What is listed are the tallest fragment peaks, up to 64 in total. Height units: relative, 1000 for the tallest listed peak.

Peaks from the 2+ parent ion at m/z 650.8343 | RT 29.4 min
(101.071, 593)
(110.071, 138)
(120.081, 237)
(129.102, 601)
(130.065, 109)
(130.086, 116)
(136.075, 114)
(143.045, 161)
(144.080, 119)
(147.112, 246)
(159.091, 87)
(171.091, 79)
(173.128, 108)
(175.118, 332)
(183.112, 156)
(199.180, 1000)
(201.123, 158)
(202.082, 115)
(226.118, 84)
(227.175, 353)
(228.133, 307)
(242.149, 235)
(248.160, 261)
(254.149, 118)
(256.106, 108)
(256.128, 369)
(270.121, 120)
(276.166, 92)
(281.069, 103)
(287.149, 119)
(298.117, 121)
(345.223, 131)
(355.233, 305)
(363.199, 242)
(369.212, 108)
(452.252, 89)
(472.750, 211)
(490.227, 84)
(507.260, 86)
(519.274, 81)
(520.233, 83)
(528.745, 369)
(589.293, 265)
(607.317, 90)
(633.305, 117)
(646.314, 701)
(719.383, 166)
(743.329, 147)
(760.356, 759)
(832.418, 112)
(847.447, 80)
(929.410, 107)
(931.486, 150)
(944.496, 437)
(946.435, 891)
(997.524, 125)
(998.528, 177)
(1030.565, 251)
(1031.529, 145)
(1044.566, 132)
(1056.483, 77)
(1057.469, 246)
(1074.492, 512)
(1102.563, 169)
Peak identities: 175.118 [y1 +R], 276.166 [y2 +T], 363.199 [y3 +S], 589.293 [y5 +PE], 646.314 [y6 +G], 760.356 [y7 +N], 946.435 [y8 +W], 1074.492 [y9 +Q], 227.175 [b2 +II], 355.233 [b3 +Q], 743.329 [y7-NH3], 929.410 [y8-NH3], 1056.483 [y9-H2O], 1057.469 [y9-NH3], 528.745 [y9-H2O++], 199.180 [a2], 242.149 [int IQ], 101.071 [imm(Q)], 159.091 [imm(W)]
Proposed peptide: IIQWNGPESTR [0.99]
Chemical formula: C57H89N17O18
Theoretical neutral mass: 1299.6571 Da
Error: -2.4 ppm
Backbone bonds with an ion: 8 of 10
Source protein: Villin-1 (VIL1, P09327)
Residues: 174-184
Protein's organism: Homo sapiens
Measured neutral mass: 1299.654 Da
Order taken from the database: P7-E8

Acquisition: The sample was sourced from Homo sapiens. Recorded for this sample: run type: fraction series; strain: MHCC97H; material: cells; health: hepatocellular carcinoma; method: Q Exactive, data-dependent LC-MS/MS. Ion dissociation was performed by HCD.